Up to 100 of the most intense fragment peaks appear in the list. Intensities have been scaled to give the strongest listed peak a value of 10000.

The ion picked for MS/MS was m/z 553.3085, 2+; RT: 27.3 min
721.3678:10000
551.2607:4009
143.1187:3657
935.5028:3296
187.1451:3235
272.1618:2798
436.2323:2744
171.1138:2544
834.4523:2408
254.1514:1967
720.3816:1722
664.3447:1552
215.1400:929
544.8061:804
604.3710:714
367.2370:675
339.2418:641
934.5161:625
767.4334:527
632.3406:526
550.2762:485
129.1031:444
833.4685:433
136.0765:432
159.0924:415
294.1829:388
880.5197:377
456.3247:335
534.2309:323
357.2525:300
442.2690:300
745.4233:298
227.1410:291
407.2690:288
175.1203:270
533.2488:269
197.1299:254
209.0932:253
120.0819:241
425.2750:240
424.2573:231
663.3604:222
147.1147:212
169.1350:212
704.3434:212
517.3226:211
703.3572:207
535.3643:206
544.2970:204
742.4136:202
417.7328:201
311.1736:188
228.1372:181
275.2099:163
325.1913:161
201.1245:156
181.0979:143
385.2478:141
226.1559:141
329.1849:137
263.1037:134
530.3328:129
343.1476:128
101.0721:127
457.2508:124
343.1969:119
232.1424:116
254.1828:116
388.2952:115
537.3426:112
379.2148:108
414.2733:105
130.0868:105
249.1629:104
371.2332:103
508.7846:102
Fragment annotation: 175.12 = y1 | 232.14 = y2 | 379.21 = y3 | 436.23 = y4 | 551.26 = y5 | 664.34 = y6 | 721.37 = y7 | 834.45 = y8 | 417.73 = y8(2+) | 935.50 = y9 | 171.11 = b2 | 272.16 = b3 | 385.25 = b4 | 442.27 = b5 | 534.23 = y5-NH3 | 704.34 = y7-NH3 | 508.78 = y10-H2O(2+) | 254.15 = b3-H2O | 367.24 = b4-H2O | 424.26 = b5-H2O | 537.34 = b6-H2O | 143.12 = a2 | 357.25 = a4 | 414.27 = a5 | 544.30 = p-H2O(2+) | 187.15 = internal-TI-CO | 197.13 = internal-TI-H2O | 201.12 = internal-VT | 215.14 = internal-TI | 371.23 = internal-VTIG | 120.08 = F immonium
Suggested sequence: AVTIGIN(+0.98)GFGR
How sure: 0.99
Close rivals: none in contention
Molecular formula: C49H80N14O15
Calculated mass: 1104.5928 Da
Matched intensity: 75%
Cleavages seen: 9 of 10
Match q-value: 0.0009
From protein: Glyceraldehyde-3-phosphate dehydrogenase (gap, A0A4P6HKA0)
Position in protein: 2-12
Precursor neutral mass: 1104.602 Da

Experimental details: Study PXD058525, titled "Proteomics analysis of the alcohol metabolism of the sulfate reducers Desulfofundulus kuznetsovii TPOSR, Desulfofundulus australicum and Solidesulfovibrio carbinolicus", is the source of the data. Sample details: material: cells; genotype: wild type; treatment: electron donor: ethanol; dose: 20 mM; medium: sulfate basal medium with cobalt and vitamin B12; time: mid-exponential phase. Proteolysis: trypsin. Peptides were fragmented with HCD and the spectra were recorded on Orbitrap Exploris 480.